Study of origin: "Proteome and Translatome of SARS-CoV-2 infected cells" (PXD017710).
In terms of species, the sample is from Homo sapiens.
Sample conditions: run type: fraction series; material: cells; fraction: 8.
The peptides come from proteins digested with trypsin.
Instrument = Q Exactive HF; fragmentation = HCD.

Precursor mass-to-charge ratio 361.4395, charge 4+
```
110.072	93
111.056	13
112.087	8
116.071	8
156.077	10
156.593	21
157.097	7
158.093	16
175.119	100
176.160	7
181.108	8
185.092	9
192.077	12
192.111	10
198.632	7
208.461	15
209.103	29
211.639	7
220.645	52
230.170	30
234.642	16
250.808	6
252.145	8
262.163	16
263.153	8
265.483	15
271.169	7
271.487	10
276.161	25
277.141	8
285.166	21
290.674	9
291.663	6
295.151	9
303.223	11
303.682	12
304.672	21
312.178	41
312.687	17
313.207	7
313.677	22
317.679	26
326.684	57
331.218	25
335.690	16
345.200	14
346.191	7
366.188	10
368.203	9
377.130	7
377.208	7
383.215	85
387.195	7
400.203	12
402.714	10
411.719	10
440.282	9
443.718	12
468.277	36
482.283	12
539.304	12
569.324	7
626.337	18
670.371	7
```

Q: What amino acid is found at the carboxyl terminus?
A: The residue is arginine (R).

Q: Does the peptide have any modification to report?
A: Yes. Present: a TMT 6/10/11-plex tag on the N-terminus and oxidation on M5.

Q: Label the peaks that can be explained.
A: 175.119 (y1), 312.178 (y2), 156.593 (y2^2), 383.215 (y3), 192.111 (y3^2), 482.283 (y4), 539.304 (y5), 626.337 (y6), 331.218 (b1), 468.277 (b2), 234.642 (b2^2), 569.324 (b3), 285.166 (b3^2), 670.371 (b4), 335.690 (b4^2), 158.093 (y1-NH3), 295.151 (y2-NH3), 366.188 (y3-NH3), 276.161 (b3-H2O^2), 326.684 (b4-H2O^2), 400.203 (b5-H2O^2), 443.718 (b6-H2O^2), 303.223 (a1), 440.282 (a2), 157.097 (int GV), 181.108 (int AH-CO), 209.103 (int AH), 110.072 (immonium H), 112.087 (immonium R-NH3), 230.170 (tag ion)

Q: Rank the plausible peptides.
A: (+229.16)-THTTM(+15.99)SGVAHR (firm)

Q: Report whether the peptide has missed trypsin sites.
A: No site was missed.

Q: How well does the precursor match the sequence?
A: Since the calculated m/z is 361.4397, the error works out to -0.7 ppm.

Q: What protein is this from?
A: Propionyl-CoA carboxylase beta chain, mitochondrial (PCCB, P05166), residues 249 to 259.